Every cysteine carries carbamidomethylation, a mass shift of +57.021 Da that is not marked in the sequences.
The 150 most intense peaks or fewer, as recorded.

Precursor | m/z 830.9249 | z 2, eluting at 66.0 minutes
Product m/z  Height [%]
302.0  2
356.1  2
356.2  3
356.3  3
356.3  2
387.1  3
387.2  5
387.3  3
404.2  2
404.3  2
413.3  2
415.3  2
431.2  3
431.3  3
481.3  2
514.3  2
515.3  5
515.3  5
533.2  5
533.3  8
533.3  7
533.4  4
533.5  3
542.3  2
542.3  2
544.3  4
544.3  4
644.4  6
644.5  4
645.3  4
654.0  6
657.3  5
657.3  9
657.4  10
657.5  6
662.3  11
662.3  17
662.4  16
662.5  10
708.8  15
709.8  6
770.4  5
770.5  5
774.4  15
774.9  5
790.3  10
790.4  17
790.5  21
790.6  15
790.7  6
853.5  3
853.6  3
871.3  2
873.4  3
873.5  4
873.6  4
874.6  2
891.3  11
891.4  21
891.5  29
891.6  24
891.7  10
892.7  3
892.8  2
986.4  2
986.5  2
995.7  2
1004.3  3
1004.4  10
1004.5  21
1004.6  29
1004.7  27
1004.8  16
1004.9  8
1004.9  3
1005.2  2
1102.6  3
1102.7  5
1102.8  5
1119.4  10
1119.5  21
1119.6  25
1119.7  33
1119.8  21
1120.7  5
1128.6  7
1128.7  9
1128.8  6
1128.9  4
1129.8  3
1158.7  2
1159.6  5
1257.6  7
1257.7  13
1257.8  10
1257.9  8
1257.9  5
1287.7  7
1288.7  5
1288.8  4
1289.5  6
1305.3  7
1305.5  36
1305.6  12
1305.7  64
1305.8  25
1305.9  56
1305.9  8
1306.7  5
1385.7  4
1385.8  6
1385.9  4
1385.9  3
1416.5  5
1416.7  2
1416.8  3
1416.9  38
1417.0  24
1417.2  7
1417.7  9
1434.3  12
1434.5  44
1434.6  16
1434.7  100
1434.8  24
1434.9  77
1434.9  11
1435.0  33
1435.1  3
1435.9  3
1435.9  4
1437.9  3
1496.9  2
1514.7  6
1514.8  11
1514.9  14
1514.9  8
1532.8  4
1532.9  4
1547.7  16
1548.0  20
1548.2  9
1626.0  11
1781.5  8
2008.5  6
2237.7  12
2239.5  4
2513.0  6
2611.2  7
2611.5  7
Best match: IIEWDLTKEEQEK [secure, 99%]
Modifications: none
Monoisotopic mass: 1659.8356 Da
Precursor mass error: -0.2 ppm
Intensity explained: 27%
Bonds covered: 12 of 12
Source protein: L-lactate dehydrogenase (ldh, P62054)
Location: 286-298
Stretches of unproven order: none
What each peak is:
m/z 404.3: y3
m/z 533.3: y4
m/z 662.3: y5
m/z 790.5: y6
m/z 891.5: y7
m/z 1004.6: y8
m/z 1119.7: y9
m/z 1305.7: y10
m/z 1434.7: y11
m/z 1548.0: y12
m/z 774.4: y12^2
m/z 356.3: b3
m/z 542.3: b4
m/z 657.4: b5
m/z 770.5: b6
m/z 871.3: b7
m/z 1128.7: b9
m/z 1257.7: b10
m/z 1385.8: b11
m/z 1514.9: b12
m/z 515.3: y4-H2O
m/z 873.5: y7-H2O
m/z 986.5: y8-H2O
m/z 1102.7: y9-NH3
m/z 1287.7: y10-H2O
m/z 1416.8: y11-H2O
m/z 853.5: b7-H2O
m/z 1496.9: b12-H2O
m/z 514.3: a4

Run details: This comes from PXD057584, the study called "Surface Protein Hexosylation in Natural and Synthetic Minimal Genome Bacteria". Species listed for the study: Mycoplasmoides genitalium G37 and Mycoplasma mycoides subsp. capri str. GM12. The study tests whether the surface protein hexosylation system, which uses hexoses cleaved from exogenous oligosaccharides, is conserved in minimal-genome mycoplasmas, including the synthetic minimal bacterium JCVI-Syn3A. Membrane-enriched proteins were digested and analysed by LC-MS/MS to find hexosylated peptides and sites. Cleavage enzyme: trypsin. The spectra were recorded on LTQ Orbitrap Velos Pro. The fragment scans are low resolution (about ±0.5 m/z).